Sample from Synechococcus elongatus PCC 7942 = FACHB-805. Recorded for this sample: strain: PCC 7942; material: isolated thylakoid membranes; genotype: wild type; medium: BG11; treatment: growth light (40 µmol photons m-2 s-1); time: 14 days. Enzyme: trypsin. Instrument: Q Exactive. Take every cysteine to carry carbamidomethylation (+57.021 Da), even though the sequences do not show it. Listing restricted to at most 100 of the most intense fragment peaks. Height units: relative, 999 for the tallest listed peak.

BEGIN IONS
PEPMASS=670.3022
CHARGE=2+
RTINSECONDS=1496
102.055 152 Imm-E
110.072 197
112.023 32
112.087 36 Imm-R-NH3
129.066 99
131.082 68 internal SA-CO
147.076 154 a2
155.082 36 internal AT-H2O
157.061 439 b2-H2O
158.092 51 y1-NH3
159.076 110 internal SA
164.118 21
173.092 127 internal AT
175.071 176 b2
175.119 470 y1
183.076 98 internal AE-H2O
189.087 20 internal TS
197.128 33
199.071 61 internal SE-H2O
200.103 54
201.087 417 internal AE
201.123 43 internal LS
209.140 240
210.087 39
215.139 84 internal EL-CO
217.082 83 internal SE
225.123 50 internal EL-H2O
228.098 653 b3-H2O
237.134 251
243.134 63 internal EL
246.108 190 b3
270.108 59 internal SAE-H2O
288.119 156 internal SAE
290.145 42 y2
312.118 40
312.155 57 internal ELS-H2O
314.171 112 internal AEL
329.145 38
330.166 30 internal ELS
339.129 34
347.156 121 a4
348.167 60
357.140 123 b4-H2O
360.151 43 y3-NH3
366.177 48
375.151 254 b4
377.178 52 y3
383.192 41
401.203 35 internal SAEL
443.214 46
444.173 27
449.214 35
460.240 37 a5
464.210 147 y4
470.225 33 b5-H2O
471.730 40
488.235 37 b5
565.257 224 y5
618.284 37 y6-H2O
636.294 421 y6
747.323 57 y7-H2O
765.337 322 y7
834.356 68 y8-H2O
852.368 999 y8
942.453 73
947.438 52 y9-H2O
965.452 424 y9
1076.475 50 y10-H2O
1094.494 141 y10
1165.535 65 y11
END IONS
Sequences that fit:
#1 SSAELSEATSSDR - 0.99
PTMs: none
Theoretical neutral mass: 1338.5899 Da
Mass error: -0.1 ppm
Backbone bonds with an ion: 11 of 12
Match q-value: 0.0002
Protein match: ATP-binding region, ATPase-like (SEM0037, Q79N42)
Taxon: Synechococcus elongatus
Precursor neutral mass: 1338.590 Da
Stretches of unproven order: none